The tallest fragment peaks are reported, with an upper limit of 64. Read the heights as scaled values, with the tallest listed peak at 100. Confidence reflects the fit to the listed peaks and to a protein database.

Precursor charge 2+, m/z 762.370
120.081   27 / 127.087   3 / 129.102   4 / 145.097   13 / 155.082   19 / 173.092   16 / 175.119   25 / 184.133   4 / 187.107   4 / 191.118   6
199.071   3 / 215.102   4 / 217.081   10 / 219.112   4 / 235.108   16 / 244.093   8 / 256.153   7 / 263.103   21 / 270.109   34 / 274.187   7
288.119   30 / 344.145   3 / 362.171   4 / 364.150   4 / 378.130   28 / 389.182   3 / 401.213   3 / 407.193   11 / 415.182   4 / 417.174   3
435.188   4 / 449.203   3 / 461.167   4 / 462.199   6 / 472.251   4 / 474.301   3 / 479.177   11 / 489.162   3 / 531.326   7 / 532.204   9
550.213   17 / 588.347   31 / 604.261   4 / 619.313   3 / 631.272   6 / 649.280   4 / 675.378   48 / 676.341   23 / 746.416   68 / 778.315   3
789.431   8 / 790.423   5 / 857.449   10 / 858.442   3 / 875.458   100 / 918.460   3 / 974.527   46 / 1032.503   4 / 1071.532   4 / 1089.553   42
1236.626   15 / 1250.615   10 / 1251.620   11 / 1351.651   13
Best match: ATDFDVEASGGSIVR
Chance of being right: 0.99
Modified residues: none
Chemical formula: C64H102N18O25
Theoretical neutral mass: 1522.7264 Da
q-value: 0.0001
Protein: Lipoprotein (MXAN_0022, Q1DGB8)
Protein positions: 180-194
Residues whose order the peaks leave open: A1-T2, S12-I13
Peak labels:
y_9	875.46
y_8	746.42
y_7	675.38
y_10	974.53
y_11	1089.55
b_3-H2O	270.11
y_6	588.35
b_3	288.12
internal-DFD	378.13
imm(F)	120.08
y_1	175.12
internal-DF	263.10
b_2-H2O	155.08
b_5	550.21
internal-DF-CO	235.11
b_2	173.09
y_12	1236.63
y_13	1351.65
a_2	145.10
internal-TDFD	479.18
a_4	407.19
y_9-H2O	857.45
internal-TD	217.08
b_5-H2O	532.20
y_2	274.19
y_5	531.33
b_6-H2O	631.27
internal-FDV	362.17
b_4	435.19
internal-DV	215.10
b_6	649.28
internal-TDF	364.15
internal-DV-CO	187.11
internal-DVEA	415.18
internal-TD-H2O	199.07
internal-DVE	344.15
b_4-H2O	417.17
y_4	474.30

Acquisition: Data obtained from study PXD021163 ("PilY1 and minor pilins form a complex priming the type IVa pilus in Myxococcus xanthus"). The sample derives from Myxococcus xanthus DK 1622. Sample conditions: strain: DK1622 derivative. enzyme=trypsin. Acquisition was done on Q Exactive.